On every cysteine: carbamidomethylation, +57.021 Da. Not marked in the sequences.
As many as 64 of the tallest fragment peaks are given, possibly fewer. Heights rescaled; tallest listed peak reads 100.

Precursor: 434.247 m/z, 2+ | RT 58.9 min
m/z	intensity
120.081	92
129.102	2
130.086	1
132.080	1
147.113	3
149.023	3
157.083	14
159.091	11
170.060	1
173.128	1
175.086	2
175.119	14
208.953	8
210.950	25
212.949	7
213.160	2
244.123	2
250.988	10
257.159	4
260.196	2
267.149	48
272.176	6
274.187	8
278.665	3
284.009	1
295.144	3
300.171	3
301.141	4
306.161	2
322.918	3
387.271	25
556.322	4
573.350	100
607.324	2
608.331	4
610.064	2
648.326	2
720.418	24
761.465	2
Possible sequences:
1) FFWIVR (confident)
Chemical formula: C46H62N10O7
Share of listed intensity explained: 77%
Bond coverage: 5 of 5
Interpreted peaks: 573.350 = y4+, 120.081 = imm. F, 267.149 = a2+, 387.271 = y3+, 720.418 = y5+, 175.119 = y1+, 159.091 = imm. W, 274.187 = y2+, 272.176 = int. WI-CO, 257.159 = y2-NH3+, 556.322 = y4-NH3+, 295.144 = b2+, 278.665 = y4-NH3++, 300.171 = int. WI, 213.160 = int. IV

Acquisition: The analysed material came from Homo sapiens. The proteins underwent trypsin digestion. Fragmentation = HCD.